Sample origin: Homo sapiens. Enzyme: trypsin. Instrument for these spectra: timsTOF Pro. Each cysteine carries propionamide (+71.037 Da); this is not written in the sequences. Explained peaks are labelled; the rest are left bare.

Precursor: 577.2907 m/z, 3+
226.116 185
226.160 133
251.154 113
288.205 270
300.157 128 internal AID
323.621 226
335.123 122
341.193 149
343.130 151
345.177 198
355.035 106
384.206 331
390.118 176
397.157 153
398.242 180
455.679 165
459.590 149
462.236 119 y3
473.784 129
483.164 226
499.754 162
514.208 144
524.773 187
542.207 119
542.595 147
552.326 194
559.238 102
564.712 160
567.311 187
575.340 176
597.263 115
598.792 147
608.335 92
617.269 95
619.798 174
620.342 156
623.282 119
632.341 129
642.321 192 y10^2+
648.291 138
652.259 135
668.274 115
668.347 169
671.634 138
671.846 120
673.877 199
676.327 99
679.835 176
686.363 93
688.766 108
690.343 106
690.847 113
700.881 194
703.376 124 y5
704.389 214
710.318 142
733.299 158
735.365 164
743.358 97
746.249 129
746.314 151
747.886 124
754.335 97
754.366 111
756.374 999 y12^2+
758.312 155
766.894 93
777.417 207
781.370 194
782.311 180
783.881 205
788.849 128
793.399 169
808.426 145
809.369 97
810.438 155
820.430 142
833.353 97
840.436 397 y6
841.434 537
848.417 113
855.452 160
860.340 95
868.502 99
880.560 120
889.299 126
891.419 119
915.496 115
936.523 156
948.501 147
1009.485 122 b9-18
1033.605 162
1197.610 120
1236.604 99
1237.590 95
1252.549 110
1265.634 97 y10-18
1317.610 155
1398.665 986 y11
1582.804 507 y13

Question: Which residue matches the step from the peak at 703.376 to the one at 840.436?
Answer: Difference 137.060, in line with histidine (H) (residue mass 137.059).

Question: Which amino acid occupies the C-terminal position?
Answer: Residue: lysine (K).

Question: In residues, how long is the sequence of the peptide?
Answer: 14 residues in total.

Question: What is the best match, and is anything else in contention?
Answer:
#1 FAIDSDQLHQLWEK (0.99)

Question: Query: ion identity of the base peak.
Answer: m/z 756.374 = y12^2+; the last 12 residues (IDSDQLHQLWEK), charge 2+.